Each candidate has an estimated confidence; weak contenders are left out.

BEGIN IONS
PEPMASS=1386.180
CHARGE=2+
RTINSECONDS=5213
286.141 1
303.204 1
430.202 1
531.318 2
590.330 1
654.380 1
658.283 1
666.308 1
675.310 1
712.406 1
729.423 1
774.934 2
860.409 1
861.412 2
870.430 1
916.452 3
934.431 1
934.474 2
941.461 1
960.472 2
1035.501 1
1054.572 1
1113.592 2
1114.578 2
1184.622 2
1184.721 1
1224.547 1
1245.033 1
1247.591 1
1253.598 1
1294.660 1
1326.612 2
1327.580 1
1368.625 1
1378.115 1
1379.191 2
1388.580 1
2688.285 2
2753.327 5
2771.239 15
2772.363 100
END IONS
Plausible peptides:
  GDGPYSLVAVINSAQDAPSEAPTEVGVK - toss-up, 60%
  none of these - toss-up, 40%
Neutral mass: 2770.345 Da
Labelled peaks: 303.204 y3+, 531.318 y5+, 712.406 y7-NH3+, 729.423 y7+, 860.409 b9+, 941.461 b10-H2O+, 1054.572 b11-H2O+, 1113.592 y11+, 1184.622 y12+

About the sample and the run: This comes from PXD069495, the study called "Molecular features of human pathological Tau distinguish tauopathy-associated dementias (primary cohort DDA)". The material is from Homo sapiens. Recorded for this sample: material: cerebral cortex; clinical group: chronic traumatic encephalopathy; extract: sarkosyl-insoluble fraction. Digestion: trypsin. Which instrument? timsTOF Pro.